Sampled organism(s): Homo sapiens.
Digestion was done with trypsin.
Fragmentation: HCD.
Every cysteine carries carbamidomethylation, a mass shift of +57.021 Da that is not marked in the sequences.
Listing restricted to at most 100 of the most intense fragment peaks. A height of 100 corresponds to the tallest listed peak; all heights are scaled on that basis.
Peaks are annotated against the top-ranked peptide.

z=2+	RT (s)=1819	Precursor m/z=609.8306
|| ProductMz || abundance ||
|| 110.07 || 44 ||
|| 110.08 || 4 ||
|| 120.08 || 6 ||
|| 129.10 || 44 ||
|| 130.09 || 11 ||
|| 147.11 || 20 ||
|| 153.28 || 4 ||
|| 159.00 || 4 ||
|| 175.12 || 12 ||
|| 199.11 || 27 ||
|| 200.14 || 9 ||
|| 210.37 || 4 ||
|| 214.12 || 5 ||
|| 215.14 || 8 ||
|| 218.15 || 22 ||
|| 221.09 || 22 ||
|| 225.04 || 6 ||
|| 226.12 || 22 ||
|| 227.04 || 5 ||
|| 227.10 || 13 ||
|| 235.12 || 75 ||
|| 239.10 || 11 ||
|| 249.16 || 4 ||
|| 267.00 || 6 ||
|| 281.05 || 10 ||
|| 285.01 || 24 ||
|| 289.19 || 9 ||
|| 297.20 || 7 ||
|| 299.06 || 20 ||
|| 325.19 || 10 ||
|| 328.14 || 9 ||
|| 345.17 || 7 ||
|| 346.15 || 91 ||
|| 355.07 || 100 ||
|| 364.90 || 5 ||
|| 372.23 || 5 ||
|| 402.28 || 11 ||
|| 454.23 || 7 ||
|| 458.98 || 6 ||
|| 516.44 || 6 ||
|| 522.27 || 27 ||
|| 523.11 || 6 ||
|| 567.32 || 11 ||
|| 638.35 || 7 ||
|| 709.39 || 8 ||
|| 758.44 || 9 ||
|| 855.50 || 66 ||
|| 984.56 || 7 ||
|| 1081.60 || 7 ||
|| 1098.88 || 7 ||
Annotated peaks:
immonium H 110.07
y1-H2O 129.10
y1-NH3 130.09
y1 147.11
internal-PQ(deam)-CO 199.11
y2-H2O 200.14
y2 218.15
internal-PGA 226.12
internal-PQ(deam) 227.10
b2 235.12
y3 289.19
internal-PGAV 325.19
b3-H2O 346.15
y4 402.28
internal-PGAVE 454.23
internal-PGAVEL 567.32
y8 758.44
y9 855.50
y11 1081.60
Sequence: HPQ(deam)PGAVELAAK, probability 0.99
Modified residues: deamidation on Q3; Elemental formula: C54H87N15O17; Error: +5.1 ppm; Taxon: Homo sapiens; Measured neutral mass: 1217.647 Da; Order taken from the database: G5-E8